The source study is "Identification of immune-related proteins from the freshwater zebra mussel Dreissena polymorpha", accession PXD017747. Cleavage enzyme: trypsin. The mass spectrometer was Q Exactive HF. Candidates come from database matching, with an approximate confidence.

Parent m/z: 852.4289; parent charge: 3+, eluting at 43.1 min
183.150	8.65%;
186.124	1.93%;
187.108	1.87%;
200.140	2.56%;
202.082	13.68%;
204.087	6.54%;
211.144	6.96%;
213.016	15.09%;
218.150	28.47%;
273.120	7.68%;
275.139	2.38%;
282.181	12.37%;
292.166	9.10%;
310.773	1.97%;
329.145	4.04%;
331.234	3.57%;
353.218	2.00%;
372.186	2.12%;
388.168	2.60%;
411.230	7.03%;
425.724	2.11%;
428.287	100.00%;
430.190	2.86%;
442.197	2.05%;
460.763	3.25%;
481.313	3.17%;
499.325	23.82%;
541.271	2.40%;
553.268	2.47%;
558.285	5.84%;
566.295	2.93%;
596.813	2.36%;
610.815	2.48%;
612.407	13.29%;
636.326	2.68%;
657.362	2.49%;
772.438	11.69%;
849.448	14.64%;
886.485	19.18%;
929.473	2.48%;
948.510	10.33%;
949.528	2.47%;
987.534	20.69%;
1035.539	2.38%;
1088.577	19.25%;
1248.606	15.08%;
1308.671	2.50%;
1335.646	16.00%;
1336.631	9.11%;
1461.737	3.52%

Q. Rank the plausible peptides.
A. YKKTDNVVSNASC(+57.02)TTNC(+57.02)LAPLAK
Certainty: almost certain, 99%

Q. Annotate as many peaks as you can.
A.
218.15: y2+
331.23: y3+
428.29: y4+
499.33: y5+
612.41: y6+
772.44: y7+
886.49: y8+
987.53: y9+
1088.58: y10+
1248.61: y11+
1335.65: y12+
292.17: b2+
849.45: b7+
948.51: b8+
1035.54: b9+
610.82: b11++
200.14: y2-H2O+
275.14: b2-NH3+
566.30: b10-H2O++
183.15: internal PL-CO
187.11: internal VS
202.08: internal SN
211.14: internal PL
273.12: internal SNA
282.18: internal LAP
329.15: internal DNV
353.22: internal APLA
372.19: internal VSNA
388.17: internal NC(+57.02)L
430.19: internal TDNV

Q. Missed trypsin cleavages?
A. 2 altogether: after K2 and K3.

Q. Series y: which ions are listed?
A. y2, y3, y4, y5, y6, y7, y8, y9, y10, y11 and y12.

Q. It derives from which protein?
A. Glyceraldehyde-3-phosphate dehydrogenase (DPMN_123012, A0A9D4GTI0), residues 140 to 162.